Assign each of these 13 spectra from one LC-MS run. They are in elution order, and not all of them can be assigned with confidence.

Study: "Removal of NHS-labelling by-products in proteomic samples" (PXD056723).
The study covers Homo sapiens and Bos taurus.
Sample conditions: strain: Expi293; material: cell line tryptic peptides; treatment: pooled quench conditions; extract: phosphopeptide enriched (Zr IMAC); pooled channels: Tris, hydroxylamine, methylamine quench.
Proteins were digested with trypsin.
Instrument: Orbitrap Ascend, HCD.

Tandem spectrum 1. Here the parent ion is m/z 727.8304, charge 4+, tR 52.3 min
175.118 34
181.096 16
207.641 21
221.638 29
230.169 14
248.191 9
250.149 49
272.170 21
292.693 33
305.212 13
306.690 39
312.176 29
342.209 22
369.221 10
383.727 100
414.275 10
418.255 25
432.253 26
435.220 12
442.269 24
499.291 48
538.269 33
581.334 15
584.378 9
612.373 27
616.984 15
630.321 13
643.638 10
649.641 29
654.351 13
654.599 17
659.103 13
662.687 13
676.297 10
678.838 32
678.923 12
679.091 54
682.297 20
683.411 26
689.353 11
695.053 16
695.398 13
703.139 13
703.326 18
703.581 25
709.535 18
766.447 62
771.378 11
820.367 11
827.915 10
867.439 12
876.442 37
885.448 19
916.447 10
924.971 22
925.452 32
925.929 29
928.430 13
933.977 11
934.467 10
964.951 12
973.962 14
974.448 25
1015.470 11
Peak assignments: 383.727: b5-H3PO4++ | 766.447: b5-H3PO4 | 250.149: b2++ | 499.291: b2 | 306.690: b3++ | 175.118: y1 | 538.269: y4 | 312.176: y2 | 221.638: b1++ | 612.373: b3 | 432.253: b6-H3PO4++ | 683.411: b4 | 442.269: b1 | 342.209: b4++ | 682.297: y17+++ | 973.962: y17-H3PO4++ | 928.430: y8-H3PO4 | 305.212: intact tag | 1015.470: y9-H3PO4 | 820.367: y14-H3PO4++ | 414.275: a1 | 584.378: a3
Possible peptides:
1. (tmtpro)-HGLAT(ph)PPLS(ph)STLRSPSHS(ph)PEHR, probability 20%
2. (tmtpro)-HGLAT(ph)PPLSS(ph)TLRSPSHS(ph)PEHR, probability 20%
3. (tmtpro)-HGLAT(ph)PPLSSTLRS(ph)PSHS(ph)PEHR, probability 15%
4. (tmtpro)-HGLAT(ph)PPLSST(ph)LRSPSHS(ph)PEHR, probability 15%
Localization is not certain.

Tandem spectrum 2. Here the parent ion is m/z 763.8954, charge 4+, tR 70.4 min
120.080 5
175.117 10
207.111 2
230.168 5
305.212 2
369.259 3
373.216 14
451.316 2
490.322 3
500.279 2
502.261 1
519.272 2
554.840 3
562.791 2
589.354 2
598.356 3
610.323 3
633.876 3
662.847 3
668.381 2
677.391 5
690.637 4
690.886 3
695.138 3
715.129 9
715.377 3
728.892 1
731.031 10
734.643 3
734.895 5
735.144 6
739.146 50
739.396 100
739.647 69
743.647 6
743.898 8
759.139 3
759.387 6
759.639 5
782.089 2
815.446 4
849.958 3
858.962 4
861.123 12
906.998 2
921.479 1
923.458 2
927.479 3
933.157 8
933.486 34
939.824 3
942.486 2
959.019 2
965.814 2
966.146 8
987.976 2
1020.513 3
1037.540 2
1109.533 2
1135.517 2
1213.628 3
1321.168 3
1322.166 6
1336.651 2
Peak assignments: 739.396: parent-H3PO4++++ 13C | 739.647: parent-H3PO4++++ 13C2 | 739.146: parent-H3PO4++++ | 373.216: y3 | 175.117: y1 | 759.387: parent-NH3++++ | 120.080: imm(F) | 677.391: b7++ | 759.639: parent-NH3++++ 13C | 858.962: b10++ | 815.446: b9++ | 633.876: b6++ | 662.847: y13-H3PO4++ | 759.139: parent-H2O++++ | 598.356: b5++ | 490.322: b3++ | 610.323: y6-H3PO4 | 849.958: b10-H2O++ | 554.840: b4++ | 369.259: b1++ | 305.212: intact tag | 923.458: y18-H3PO4++ | 1135.517: y10 | 1037.540: y10-H3PO4 | 782.089: b16+++ | 906.998: b11-NH3++ | 959.019: b12++ | 562.791: y11-H3PO4++ | 519.272: y10-H3PO4++ | 987.976: y19-H3PO4++ | 589.354: b5-H2O++ | 668.381: b7-H2O++
Possible peptides:
1. (tmtpro)-K(tmtpro)LEESASFESLSPSSRPAS(ph)PTR picked at isotope +1, probability 90%

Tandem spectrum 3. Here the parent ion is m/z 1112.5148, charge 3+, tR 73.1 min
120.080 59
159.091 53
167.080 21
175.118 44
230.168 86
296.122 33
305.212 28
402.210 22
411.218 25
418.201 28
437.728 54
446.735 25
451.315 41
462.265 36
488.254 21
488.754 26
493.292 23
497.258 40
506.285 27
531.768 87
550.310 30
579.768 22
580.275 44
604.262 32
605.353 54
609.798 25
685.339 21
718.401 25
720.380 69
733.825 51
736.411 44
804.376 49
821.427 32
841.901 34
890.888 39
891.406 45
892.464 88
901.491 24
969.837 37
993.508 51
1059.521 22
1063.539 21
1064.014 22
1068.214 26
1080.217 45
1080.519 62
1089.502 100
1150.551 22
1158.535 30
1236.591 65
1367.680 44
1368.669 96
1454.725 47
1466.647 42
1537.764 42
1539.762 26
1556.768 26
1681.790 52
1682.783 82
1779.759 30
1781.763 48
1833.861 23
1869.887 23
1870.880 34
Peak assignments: 1089.502: y10 | 1368.669: y13-H3PO4 | 892.464: b6 | 1682.783: y16-H3PO4 13C | 720.380: b4 | 1236.591: b10-H2O | 605.353: b3 | 1681.790: y16-H3PO4 | 733.825: y13++ | 993.508: b7 | 804.376: y7 | 1454.725: b12 | 891.406: y8 | 580.275: y11-H3PO4++ 13C | 1367.680: b11 | 1537.764: b13-H2O | 1466.647: y13 | 1870.880: y18-H3PO4 13C | 604.262: y5 | 821.427: b5 | 1779.759: y16 | 1158.535: y11-H3PO4 | 418.201: y3 | 305.212: intact tag | 506.285: b2 | 1869.887: y18-H3PO4 | 1150.551: b9-NH3 | 579.768: y11-H3PO4++
Possible peptides:
1. (tmtpro)-NSVDTATSSSLSTPSEPLS(ph)PTSSLGEERN picked at isotope +1, probability 98%

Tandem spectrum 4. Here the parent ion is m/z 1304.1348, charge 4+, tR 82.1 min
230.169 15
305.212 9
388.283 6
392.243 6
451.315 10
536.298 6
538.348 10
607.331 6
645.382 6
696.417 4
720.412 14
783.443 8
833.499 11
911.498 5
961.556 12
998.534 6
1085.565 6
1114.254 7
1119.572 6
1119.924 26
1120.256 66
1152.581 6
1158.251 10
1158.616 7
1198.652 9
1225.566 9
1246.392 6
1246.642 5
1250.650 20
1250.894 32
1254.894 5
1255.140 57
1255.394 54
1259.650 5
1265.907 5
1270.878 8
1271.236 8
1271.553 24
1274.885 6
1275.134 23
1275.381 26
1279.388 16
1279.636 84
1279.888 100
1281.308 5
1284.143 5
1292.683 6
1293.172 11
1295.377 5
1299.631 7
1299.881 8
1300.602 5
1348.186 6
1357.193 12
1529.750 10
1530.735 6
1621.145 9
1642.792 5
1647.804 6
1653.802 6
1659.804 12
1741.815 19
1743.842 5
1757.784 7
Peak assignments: 1279.888: parent-H3PO4++++ 13C2 | 1279.636: parent-H3PO4++++ 13C | 1120.256: y23+++ 13C | 1119.924: y23+++ | 1741.815: y14 | 1279.388: parent-H3PO4++++ | 720.412: b5 | 961.556: b7 | 1357.193: y20++ | 833.499: b6 | 1529.750: y12 | 451.315: y1 | 538.348: y2 | 1158.251: y24+++ | 1198.652: y9 | 305.212: intact tag | 1299.881: parent-NH3++++ 13C | 783.443: y5 | 1757.784: b14-H3PO4 | 1299.631: parent-NH3++++ | 392.243: b1 | 998.534: y7 | 607.331: b4 | 1292.683: y19++ | 645.382: internal DPK(tmtpro) | 1085.565: y8 | 536.298: b3 | 1348.186: y20-H2O++ | 911.498: y6 | 1284.143: y19-NH3++ | 1300.602: b27+++ | 696.417: y4
Possible peptides:
1. (tmtpro)-SGSALLQS(ph)QSS(ph)TEDPK(tmtpro)DEPAELK(tmtpro)PDSEDLSSQSSASK(tmtpro) picked at isotope +1, probability 30%
2. (tmtpro)-SGSALLQS(ph)QS(ph)STEDPK(tmtpro)DEPAELK(tmtpro)PDSEDLSSQSSASK(tmtpro) picked at isotope +1, probability 25%
3. (tmtpro)-SGSALLQSQS(ph)S(ph)TEDPK(tmtpro)DEPAELK(tmtpro)PDSEDLSSQSSASK(tmtpro) picked at isotope +1, probability 15%
4. (tmtpro)-SGSALLQS(ph)QSST(ph)EDPK(tmtpro)DEPAELK(tmtpro)PDSEDLSSQSSASK(tmtpro) picked at isotope +1, probability 10%
Localization is not certain.

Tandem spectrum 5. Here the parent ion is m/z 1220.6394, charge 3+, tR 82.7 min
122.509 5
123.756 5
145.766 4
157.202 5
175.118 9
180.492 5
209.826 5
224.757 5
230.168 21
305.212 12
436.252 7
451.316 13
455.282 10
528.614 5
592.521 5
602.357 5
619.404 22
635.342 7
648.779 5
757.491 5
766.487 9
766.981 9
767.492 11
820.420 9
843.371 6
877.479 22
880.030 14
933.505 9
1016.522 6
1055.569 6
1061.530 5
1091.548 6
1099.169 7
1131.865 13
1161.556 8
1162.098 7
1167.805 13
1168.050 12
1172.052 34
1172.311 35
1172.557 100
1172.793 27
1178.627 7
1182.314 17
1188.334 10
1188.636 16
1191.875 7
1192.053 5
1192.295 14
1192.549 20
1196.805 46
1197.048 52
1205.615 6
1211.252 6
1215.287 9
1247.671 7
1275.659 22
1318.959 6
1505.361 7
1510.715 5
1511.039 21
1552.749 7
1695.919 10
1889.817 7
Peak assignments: 619.404: y3 | 451.316: y1 | 305.212: intact tag | 933.505: b6 | 766.487: y9++ | 820.420: b5 | 436.252: b1 | 635.342: b3 | 1247.671: b9
Possible peptides:
1. (tmtpro)-MQAGQISVQSSEPSS(ph)PEPGK(tmtpro)VNIPAK(tmtpro) picked at isotope +1, probability 35%
2. (tmtpro)-MQAGQISVQSSEPS(ph)SPEPGK(tmtpro)VNIPAK(tmtpro) picked at isotope +1, probability 15%
3. (tmtpro)-MQAGQISVQSS(ph)EPSSPEPGK(tmtpro)VNIPAK(tmtpro) picked at isotope +1, probability 15%
4. (tmtpro)-MQAGQIS(ph)VQSSEPSSPEPGK(tmtpro)VNIPAK(tmtpro) picked at isotope +1, probability 10%
Localization is not certain.

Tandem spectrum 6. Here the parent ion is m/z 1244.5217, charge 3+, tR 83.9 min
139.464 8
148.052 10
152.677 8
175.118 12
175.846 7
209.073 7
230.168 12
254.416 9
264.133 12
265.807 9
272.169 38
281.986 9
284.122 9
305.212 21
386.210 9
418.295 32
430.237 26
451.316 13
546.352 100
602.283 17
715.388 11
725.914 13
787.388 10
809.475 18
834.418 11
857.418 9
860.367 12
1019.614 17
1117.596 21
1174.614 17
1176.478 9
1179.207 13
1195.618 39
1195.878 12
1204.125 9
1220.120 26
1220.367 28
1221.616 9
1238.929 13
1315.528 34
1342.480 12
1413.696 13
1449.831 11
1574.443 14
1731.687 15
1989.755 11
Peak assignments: 546.352: b2 | 272.169: y2 | 1315.528: y13-H3PO4 | 418.295: b1 | 430.237: y4 | 305.212: intact tag | 1117.596: b7 | 809.475: b5-H3PO4 | 602.283: y6 | 1174.614: b8 | 1019.614: b7-H3PO4 | 1731.687: y17-H3PO4 | 175.118: y1 | 264.133: y5-H2O++ | 1342.480: y12 | 860.367: y8 | 1989.755: y19-H3PO4 | 284.122: internal GPE
Possible peptides:
1. (tmtpro)-LQPPS(ph)PLGPEGSVEESEAEAS(ph)GEEEEGDGTPR picked at isotope +1, probability 85%

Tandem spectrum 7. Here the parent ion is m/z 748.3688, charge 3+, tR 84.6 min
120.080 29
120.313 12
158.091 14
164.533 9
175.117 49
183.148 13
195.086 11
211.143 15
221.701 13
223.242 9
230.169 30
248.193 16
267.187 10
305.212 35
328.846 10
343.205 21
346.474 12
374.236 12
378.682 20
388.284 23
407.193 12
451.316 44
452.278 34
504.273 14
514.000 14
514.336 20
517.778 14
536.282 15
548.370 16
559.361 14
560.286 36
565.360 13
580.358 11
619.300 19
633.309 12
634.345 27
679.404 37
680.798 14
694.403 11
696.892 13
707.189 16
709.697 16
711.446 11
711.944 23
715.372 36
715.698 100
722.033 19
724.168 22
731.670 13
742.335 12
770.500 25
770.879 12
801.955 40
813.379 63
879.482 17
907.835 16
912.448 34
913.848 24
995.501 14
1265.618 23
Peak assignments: 813.379: y7 | 175.117: y1 | 679.404: b3 | 715.372: parent-H3PO4+++ | 305.212: intact tag | 452.278: b1 | 912.448: y8 | 120.080: imm(F) | 1265.618: y13-H3PO4 | 378.682: y6++ | 619.300: y5 | 879.482: b5 | 158.091: y1-NH3 | 504.273: y4 | 565.360: b2 | 407.193: y7++ | 633.309: y13-H3PO4++
Possible peptides:
1. (tmtpro)-FLNAEGS(ph)GGIVGHDEISR picked at isotope +1, probability 90%

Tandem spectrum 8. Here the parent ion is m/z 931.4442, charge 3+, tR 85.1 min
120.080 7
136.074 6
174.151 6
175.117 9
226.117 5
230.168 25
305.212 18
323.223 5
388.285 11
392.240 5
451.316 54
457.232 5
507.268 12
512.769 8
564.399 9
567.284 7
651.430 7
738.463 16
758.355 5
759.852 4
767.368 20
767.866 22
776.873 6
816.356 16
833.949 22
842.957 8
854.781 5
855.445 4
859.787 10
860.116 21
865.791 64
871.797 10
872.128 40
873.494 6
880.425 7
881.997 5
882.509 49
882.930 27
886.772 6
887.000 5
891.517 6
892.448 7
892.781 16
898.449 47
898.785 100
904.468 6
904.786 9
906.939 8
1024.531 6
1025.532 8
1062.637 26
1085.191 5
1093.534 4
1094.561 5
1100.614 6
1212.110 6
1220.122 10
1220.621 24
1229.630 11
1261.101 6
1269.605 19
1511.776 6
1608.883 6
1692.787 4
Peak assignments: 898.785: parent-H3PO4+++ 13C | 451.316: y1 | 898.449: parent-H3PO4+++ | 1062.637: y8 | 305.212: intact tag | 738.463: y4 | 816.356: b11-H3PO4++ | 507.268: b2 | 1229.630: y9 | 564.399: y2 | 512.769: b6++ | 1025.532: b6 13C | 651.430: y3 | 120.080: imm(F) | 1024.531: b6 | 226.117: internal PGA | 392.240: b1
Possible peptides:
1. (tmtpro)-SDVFRDS(ph)FSHS(ph)PGAVSSLK(tmtpro) picked at isotope +1, probability 55%
2. (tmtpro)-SDVFRDSFS(ph)HS(ph)PGAVSSLK(tmtpro) picked at isotope +1, probability 35%
3. (tmtpro)-SDVFRDS(ph)FS(ph)HSPGAVSSLK(tmtpro) picked at isotope +1, probability 5%
Localization is not certain.

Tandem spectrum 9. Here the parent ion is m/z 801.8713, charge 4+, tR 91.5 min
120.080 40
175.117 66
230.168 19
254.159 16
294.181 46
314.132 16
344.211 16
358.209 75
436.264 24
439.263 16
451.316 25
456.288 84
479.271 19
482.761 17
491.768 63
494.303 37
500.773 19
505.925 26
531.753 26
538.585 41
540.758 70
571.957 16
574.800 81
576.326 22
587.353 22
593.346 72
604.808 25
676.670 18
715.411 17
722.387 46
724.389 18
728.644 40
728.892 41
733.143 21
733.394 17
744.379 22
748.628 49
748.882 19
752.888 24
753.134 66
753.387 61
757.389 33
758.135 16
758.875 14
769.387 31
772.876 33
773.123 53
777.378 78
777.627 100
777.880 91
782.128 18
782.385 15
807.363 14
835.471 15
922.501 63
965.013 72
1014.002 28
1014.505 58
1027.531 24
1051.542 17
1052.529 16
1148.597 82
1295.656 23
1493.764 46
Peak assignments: 777.627: parent-H3PO4++++ 13C | 777.880: parent-H3PO4++++ 13C2 | 456.288: y4 | 1148.597: y10 | 574.800: y10++ | 777.378: parent-H3PO4++++ | 358.209: b4-H3PO4++ | 965.013: y17-H3PO4++ | 593.346: y5 | 540.758: b7-H3PO4++ | 175.117: y1 | 922.501: y8 | 1014.505: y17++ 13C | 1493.764: y13 | 722.387: y6 | 294.181: b3-H3PO4++ | 120.080: imm(F) | 1014.002: y17++ | 1295.656: y11 | 576.326: y5-NH3 | 587.353: b3-H3PO4 | 1051.542: y9 | 715.411: b4-H3PO4 | 314.132: internal PES | 254.159: internal PR | 439.263: y4-NH3 | 835.471: y7 | 807.363: b11-H3PO4++
Possible peptides:
1. (tmtpro)-RGS(ph)QPST(ph)PRLS(ph)PTFPESIEHPLAR, probability 90%
2. (tmtpro)-RGS(ph)QPS(ph)TPRLS(ph)PTFPESIEHPLAR, probability 5%
Localization is not certain.

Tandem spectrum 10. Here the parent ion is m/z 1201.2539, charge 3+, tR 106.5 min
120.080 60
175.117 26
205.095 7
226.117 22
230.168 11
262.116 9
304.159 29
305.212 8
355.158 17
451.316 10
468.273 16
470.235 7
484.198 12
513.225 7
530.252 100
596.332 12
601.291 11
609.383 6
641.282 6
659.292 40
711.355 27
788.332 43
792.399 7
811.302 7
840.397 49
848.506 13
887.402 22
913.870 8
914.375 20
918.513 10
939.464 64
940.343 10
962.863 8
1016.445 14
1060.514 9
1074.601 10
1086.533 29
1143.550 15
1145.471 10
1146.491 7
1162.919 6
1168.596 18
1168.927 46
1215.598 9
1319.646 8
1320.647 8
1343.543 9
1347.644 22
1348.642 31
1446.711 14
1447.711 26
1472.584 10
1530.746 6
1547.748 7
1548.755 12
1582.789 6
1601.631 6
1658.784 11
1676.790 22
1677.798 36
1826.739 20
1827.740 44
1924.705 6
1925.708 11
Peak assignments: 120.080: imm(F) | 1447.711: b24-H3PO4++ | 848.506: y6 | 918.513: b6 | 1074.601: y8 | 451.316: y1 | 305.212: intact tag | 609.383: y3 | 1582.789: b12
Possible peptides:
1. (tmtpro)-LSVGEQPDVTHDPYEFLQS(ph)PEPAASAK(tmtpro) picked at isotope +1, probability 40%
2. (tmtpro)-LSVGEQPDVTHDPY(ph)EFLQSPEPAASAK(tmtpro) picked at isotope +1, probability 20%
Localization is not certain.

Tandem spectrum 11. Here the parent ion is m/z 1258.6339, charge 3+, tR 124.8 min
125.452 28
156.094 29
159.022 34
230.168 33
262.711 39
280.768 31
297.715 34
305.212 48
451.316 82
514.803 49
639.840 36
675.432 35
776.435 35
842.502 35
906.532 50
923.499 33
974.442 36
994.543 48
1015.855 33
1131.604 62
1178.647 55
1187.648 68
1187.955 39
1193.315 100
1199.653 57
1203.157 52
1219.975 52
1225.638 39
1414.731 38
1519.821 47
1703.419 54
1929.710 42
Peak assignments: 451.316: y1 | 1131.604: b7 | 906.532: y5 | 994.543: b6 | 305.212: intact tag | 1519.821: b10 | 1225.638: parent-H3PO4+++ | 639.840: b8++ | 776.435: b4 | 923.499: b5
Possible peptides:
1. (tmtpro)-QTELFAHFIQPSAQK(tmtpro)S(ph)PTS(ph)PLNMK(tmtpro) picked at isotope +1, probability 45%
2. (tmtpro)-QTELFAHFIQPS(ph)AQK(tmtpro)SPTS(ph)PLNMK(tmtpro) picked at isotope +1, probability 20%
3. (tmtpro)-QTELFAHFIQPSAQK(tmtpro)SPT(ph)S(ph)PLNMK(tmtpro) picked at isotope +1, probability 10%
Localization is not certain.

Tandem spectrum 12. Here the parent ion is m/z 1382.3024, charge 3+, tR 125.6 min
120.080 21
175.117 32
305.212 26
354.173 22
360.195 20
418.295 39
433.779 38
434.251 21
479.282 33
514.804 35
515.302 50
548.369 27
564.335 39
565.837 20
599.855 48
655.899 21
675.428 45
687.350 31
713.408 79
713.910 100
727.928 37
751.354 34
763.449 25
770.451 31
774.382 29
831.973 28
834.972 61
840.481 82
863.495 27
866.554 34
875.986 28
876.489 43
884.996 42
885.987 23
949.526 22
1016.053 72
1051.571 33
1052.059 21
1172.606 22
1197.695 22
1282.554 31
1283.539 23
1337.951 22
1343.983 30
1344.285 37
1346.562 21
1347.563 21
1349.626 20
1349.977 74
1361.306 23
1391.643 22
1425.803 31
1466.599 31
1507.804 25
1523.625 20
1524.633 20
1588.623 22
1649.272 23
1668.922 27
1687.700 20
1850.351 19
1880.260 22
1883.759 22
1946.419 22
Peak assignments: 713.910: b7++ 13C | 713.408: b7++ | 876.489: b10-H3PO4++ 13C | 433.779: b2++ | 751.354: y7 | 866.554: b2 | 175.117: y1 | 1282.554: y12-CH4SO | 1425.803: b7 | 687.350: y7-CH4SO | 774.382: y8-CH4SO | 875.986: b10-H3PO4++ | 305.212: intact tag | 949.526: b11-H3PO4++ | 1588.623: y15-NH3 | 1197.695: b5 | 1347.563: y12 13C | 655.899: b6++ | 120.080: imm(F) | 1346.562: y12 | 434.251: b1 | 360.195: y4 | 1687.700: y16-NH3
Possible peptides:
1. (tmtpro)-EK(tmtpro)PSFIDLET(ph)FNAGSDVGSDSEYESPFM(ox)GGAR picked at isotope +1, probability 25%
2. (tmtpro)-EK(tmtpro)PSFIDLETFNAGS(ph)DVGSDSEYESPFM(ox)GGAR picked at isotope +1, probability 20%
3. (tmtpro)-EK(tmtpro)PSFIDLETFNAGSDVGS(ph)DSEYESPFM(ox)GGAR picked at isotope +1, probability 15%
4. (tmtpro)-EK(tmtpro)PSFIDLETFNAGSDVGSDSEYES(ph)PFM(ox)GGAR picked at isotope +1, probability 10%
Localization is not certain.

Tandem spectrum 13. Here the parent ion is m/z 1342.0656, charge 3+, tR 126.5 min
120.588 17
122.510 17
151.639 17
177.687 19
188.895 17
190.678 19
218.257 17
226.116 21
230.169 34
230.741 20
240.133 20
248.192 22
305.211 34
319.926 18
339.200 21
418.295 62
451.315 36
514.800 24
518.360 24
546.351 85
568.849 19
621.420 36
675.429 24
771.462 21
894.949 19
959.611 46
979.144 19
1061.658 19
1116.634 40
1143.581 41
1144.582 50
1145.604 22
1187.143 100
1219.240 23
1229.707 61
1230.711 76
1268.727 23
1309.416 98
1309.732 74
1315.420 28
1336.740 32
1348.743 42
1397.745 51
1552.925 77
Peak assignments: 1187.143: b19-H3PO4++ | 546.351: b2 | 1552.925: y12 | 1230.711: b8 13C | 1309.732: b9-NH3 | 418.295: b1 | 1229.707: b8 | 1397.745: y23++ | 959.611: y6 | 1348.743: y23-H3PO4++ | 1116.634: b7 | 451.315: y1 | 621.420: y3 | 305.211: intact tag | 518.360: a2 | 226.116: internal QP | 339.200: internal PQI | 771.462: b4
Possible peptides:
1. (tmtpro)-LQPQITMIPPS(ph)AQPPRTQ(deam)TPPLGQTPQLGLK(tmtpro) picked at isotope +1, probability 40%
2. (tmtpro)-LQPQITMIPPS(ph)AQ(deam)PPRTQTPPLGQTPQLGLK(tmtpro) picked at isotope +1, probability 35%
3. (tmtpro)-LQPQITMIPPSAQPPRTQT(ph)PPLGQTPQLGLK(tmtpro) picked at isotope +2, probability 10%